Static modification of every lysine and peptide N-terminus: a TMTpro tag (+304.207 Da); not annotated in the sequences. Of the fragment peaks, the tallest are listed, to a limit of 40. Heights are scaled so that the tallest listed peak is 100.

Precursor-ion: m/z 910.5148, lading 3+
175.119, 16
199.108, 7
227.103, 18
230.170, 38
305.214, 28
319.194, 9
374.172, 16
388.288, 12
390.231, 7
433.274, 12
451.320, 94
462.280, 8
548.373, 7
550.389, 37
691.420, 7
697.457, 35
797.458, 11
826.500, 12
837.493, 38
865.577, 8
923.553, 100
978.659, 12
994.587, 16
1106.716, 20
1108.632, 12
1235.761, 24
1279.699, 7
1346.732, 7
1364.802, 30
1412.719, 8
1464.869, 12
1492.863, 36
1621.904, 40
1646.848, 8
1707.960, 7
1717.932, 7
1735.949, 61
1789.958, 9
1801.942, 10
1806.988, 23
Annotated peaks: {"y1+": 451.320, "y2+": 550.389, "y3+": 697.457, "y4+": 826.500, "y5+": 923.553, "y5++": 462.280, "y6+": 994.587, "y7+": 1108.632, "b1+": 433.274, "b2+": 865.577, "b3+": 978.659, "b4+": 1106.716, "b5+": 1235.761, "b6+": 1364.802, "b7+": 1492.863, "b8+": 1621.904, "b9+": 1735.949, "b10+": 1806.988, "b9-H2O+": 1717.932, "b10-NH3+": 1789.958, "a7+": 1464.869, "a9+": 1707.960, "int(PE-CO)": 199.108, "int(PE)": 227.103, "int(PEF)": 374.172, "whole tag": 305.214}
Matches:
* QKLQEEQENAPEFVK	0.99
Chemical formula: C103[13C]21H200N24[15N]6O37; Calculated monoisotopic mass: 2728.5217 Da; Cleavages seen: 14 of 14; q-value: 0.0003; Protein: Protein FAM107B (Fam107b, Q3TGF2); Organism: Mus musculus; Residues the ladder does not order: none

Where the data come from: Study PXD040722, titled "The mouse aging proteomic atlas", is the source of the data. Species: Mus musculus. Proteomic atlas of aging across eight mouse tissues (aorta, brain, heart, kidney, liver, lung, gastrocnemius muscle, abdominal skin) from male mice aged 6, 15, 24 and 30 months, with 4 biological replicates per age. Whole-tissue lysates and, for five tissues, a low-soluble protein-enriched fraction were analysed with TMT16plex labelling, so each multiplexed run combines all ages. Experimental condition: strain: C57BL/6J; genotype: wild type; mixed in run: ages 6, 15, 24 and 30 months. The sample was digested using trypsin. MS/MS acquired on Orbitrap Fusion Lumos.